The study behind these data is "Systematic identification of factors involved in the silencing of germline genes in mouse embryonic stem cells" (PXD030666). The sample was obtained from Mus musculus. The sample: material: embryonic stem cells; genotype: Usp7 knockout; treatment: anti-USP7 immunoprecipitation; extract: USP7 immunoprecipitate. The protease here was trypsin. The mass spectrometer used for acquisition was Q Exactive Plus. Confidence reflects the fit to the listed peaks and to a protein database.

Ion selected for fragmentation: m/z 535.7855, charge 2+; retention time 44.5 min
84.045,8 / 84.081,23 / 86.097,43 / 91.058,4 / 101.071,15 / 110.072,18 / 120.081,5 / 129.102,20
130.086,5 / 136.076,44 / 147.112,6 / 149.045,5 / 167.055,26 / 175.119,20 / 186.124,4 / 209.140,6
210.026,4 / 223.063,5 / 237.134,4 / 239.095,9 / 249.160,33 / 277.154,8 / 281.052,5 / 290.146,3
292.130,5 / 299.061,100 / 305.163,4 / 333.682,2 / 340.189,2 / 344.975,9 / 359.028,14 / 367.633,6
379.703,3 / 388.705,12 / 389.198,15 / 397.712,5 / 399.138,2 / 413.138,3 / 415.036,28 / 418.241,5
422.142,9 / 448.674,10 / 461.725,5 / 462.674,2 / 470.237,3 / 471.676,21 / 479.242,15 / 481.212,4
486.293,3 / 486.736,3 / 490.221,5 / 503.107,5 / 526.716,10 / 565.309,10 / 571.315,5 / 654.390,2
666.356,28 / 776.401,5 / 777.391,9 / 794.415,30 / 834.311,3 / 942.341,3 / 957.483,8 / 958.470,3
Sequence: LYQTFKDR [99%]
Modifications: none; Molecular formula: C49H75N13O14; Share of listed intensity explained: 48%; Bonds covered: 7 of 7; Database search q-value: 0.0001; Protein: Centriole and centriolar satellite protein OFD1 (Ofd1, Q80Z25); Organism: Mus musculus; Stretches of unproven order: none
Peak labels: immonium Q-NH3 = 84.05, immonium K-NH3 = 84.08, immonium L/I = 86.10, immonium Q = 101.07, immonium F = 120.08, immonium Y = 136.08, y1 = 175.12, a2 = 249.16, b2 = 277.15, y2 = 290.15, int YQ = 292.13, y5++ = 333.68, y6-H2O++ = 388.71, y6-NH3++ = 389.20, y6++ = 397.71, y3 = 418.24, y7-H2O++ = 470.24, y7++ = 479.24, y4 = 565.31, y5 = 666.36, y6-H2O = 776.40, y6-NH3 = 777.39, y6 = 794.42, y7 = 957.48